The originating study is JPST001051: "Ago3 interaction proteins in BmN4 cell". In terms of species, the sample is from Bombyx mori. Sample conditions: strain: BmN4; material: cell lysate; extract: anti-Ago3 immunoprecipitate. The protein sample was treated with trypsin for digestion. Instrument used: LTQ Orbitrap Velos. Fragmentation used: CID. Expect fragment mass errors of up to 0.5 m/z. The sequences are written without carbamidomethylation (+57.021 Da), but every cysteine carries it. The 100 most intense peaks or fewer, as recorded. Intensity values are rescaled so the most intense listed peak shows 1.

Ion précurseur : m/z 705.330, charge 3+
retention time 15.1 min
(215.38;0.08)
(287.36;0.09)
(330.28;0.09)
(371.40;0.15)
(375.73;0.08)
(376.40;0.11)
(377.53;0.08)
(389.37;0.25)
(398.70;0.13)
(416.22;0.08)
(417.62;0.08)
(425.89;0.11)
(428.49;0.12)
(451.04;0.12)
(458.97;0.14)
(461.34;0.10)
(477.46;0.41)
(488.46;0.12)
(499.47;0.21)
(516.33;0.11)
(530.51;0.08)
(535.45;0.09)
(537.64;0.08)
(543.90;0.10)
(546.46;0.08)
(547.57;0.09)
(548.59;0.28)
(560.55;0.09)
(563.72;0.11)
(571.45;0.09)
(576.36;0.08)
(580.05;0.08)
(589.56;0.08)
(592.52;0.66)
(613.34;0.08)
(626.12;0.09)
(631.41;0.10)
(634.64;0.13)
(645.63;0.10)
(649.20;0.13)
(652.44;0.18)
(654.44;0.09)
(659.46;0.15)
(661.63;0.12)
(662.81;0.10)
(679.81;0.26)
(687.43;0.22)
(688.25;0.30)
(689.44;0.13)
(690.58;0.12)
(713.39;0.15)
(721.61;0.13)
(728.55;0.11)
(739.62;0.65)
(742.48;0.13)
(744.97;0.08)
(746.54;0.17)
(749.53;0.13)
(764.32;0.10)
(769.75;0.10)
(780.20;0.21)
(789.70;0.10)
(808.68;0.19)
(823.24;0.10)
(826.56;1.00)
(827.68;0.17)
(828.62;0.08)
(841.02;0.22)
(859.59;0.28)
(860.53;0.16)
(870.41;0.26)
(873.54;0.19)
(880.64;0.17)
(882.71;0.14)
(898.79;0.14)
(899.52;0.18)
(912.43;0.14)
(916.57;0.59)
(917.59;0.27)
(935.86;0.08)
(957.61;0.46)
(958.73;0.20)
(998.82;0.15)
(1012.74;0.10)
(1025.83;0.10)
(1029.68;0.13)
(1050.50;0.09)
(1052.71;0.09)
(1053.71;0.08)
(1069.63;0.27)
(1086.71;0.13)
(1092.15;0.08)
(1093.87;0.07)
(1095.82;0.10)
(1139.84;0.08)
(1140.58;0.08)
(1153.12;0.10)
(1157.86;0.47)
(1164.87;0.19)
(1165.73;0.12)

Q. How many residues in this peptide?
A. Number of residues: 20.

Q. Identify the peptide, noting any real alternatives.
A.
- QSAEGDASLGLQMSFDTTQK, 0.99

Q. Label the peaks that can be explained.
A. 287.36 is b(3), 376.40 is y(3), 416.22 is b(4), 458.97 is b(10)++, 477.46 is y(4), 592.52 is y(5), 631.41 is a(7), 659.46 is b(7), 688.25 is b(14)++, 728.55 is y(13)++ or b(8)-H2O, 739.62 is y(6), 746.54 is b(8), 764.32 is y(14)++, 826.56 is y(7), 827.68 is y(7) M+1, 859.59 is b(9), 860.53 is b(9) M+1, 916.57 is b(10), 917.59 is b(10) M+1, 957.61 is y(8), 958.73 is y(8) M+1, 1029.68 is b(11), 1157.86 is b(12)

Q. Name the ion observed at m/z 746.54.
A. Assignment for m/z 746.54: b(8), i.e. the first 8 residues (QSAEGDAS), charge 1+.

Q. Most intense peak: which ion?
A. You are looking at y(7) at m/z 826.56, which corresponds to the last 7 residues (SFDTTQK), charge 1+.